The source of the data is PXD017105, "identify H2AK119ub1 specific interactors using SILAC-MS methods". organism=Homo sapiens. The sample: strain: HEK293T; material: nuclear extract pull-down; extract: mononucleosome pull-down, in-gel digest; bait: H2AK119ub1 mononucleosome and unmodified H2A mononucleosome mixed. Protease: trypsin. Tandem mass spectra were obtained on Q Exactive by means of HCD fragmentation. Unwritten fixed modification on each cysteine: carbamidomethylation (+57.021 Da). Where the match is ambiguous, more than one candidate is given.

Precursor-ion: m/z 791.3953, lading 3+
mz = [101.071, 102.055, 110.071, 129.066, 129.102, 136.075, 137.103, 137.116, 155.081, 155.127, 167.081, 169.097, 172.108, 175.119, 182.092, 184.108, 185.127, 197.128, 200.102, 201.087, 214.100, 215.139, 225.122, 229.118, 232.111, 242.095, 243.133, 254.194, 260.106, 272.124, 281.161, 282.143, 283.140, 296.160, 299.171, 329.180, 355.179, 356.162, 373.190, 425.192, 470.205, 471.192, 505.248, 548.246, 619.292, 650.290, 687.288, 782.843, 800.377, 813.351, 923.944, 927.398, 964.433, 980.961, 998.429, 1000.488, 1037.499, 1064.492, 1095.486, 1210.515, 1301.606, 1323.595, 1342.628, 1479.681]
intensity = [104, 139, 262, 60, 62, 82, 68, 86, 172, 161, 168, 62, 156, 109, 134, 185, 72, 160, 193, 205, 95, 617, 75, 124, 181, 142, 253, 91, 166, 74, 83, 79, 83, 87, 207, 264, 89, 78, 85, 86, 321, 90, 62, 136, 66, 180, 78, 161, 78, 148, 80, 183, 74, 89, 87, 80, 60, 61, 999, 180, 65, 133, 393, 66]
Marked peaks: 185.127: y1 +R[Label:13C(6)15N(4)]; 329.180: y3 +GS; 687.288: y6 +NED; 800.377: y7 +I; 1342.628: y13; 1479.681: y14 +H; 923.944: y18++; 980.961: y19++ +N; 1037.499: y20++ +I; 200.102: b2 +QA; 299.171: b3 +V; 182.092: b2-H2O; 281.161: b3-H2O; 282.143: b3-NH3; 101.071: a1; 172.108: a2; 102.055: imm(E); 110.071: imm(H)
Top hit: QAVINGPNVHPGASMVINEDGSR[Label:13C(6)15N(4)]
Conf.: 90%
Lower-ranked matches: none
Chemical formula: C92[13C]6H160N28[15N]4O34S
Error: +2.6 ppm
Intensity explained: 27%
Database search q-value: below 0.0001
From protein: DNA-directed RNA polymerase I subunit RPA1 (POLR1A, O95602)
Organism: Homo sapiens
Order not shown by the fragments: Q1-A2, G6-V9, P11-V16, N18-D20, G21-S22